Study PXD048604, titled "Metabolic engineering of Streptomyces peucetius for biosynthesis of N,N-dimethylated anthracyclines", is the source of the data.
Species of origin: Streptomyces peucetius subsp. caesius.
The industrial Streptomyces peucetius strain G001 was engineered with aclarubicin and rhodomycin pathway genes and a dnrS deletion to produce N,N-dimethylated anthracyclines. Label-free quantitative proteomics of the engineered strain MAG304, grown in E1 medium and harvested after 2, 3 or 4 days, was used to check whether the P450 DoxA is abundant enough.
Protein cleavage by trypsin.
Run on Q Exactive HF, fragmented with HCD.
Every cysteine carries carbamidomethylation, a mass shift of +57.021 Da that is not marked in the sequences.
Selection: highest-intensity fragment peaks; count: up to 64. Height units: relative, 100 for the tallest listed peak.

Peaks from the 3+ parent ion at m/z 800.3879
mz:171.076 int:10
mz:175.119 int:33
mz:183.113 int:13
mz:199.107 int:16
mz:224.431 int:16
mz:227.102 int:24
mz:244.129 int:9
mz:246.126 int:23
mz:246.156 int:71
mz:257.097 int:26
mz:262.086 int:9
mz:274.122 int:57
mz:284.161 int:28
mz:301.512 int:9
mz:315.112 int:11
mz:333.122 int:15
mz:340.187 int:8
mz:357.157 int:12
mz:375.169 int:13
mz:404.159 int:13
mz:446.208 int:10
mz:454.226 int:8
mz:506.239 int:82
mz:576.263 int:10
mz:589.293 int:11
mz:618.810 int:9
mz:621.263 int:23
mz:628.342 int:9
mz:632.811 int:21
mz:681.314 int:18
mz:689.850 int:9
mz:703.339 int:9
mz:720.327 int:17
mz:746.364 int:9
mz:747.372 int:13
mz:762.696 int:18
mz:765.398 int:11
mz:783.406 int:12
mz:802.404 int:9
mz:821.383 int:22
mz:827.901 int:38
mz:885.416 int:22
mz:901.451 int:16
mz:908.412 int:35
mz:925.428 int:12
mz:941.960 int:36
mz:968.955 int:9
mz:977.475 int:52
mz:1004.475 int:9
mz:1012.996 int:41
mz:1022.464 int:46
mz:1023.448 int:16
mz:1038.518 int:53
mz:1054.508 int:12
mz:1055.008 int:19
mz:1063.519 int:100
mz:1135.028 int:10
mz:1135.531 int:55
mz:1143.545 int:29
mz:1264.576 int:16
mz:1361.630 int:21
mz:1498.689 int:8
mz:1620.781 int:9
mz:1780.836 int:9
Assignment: ICTAALDRHPELNSTVDMEAR (confident, 99%)
Modifications: only the fixed ones
Chemical formula: C98H163N31O35S2
Monoisotopic mass: 2398.1369 Da
Mass error: +2.1 ppm
Cleavages seen: 20 of 20
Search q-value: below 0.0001
Observed mass: 2398.142 Da
Residues whose order the peaks leave open: none
Ions assigned:
| m/z | ion |
|---|---|
| 175.119 | y1+ |
| 199.107 | int(PE-CO) |
| 227.102 | int(PE) |
| 244.129 | int(TAA) |
| 246.126 | a2+ |
| 246.156 | y2+ |
| 262.086 | int(CT) |
| 274.122 | b2+ |
| 315.112 | int(CTA-H2O) |
| 333.122 | int(CTA) |
| 340.187 | int(PEL) |
| 357.157 | b3-H2O+ |
| 375.169 | b3+ |
| 404.159 | int(CTAA) |
| 446.208 | b4+ |
| 454.226 | int(PELN) |
| 506.239 | y4+ |
| 621.263 | y5+ |
| 632.811 | b11++ |
| 681.314 | y12++ |
| 720.327 | y6+ |
| 746.364 | b13++ |
| 762.696 | y20+++ |
| 821.383 | y7+ |
| 827.901 | y14++ |
| 885.416 | y15++ |
| 901.451 | b8+ |
| 908.412 | y8+ |
| 941.960 | y16++ |
| 968.955 | y17-NH3++ |
| 977.475 | y17++ |
| 1004.475 | b18-NH3++ |
| 1012.996 | b18++ |
| 1022.464 | y9+ |
| 1038.518 | b9+ |
| 1054.508 | y19-H2O++ |
| 1055.008 | y19-NH3++ |
| 1063.519 | y19++ |
| 1135.028 | y20-NH3++ |
| 1135.531 | y10+ |
| 1143.545 | y20++ |
| 1264.576 | y11+ |
| 1361.630 | y12+ |
| 1498.689 | y13+ |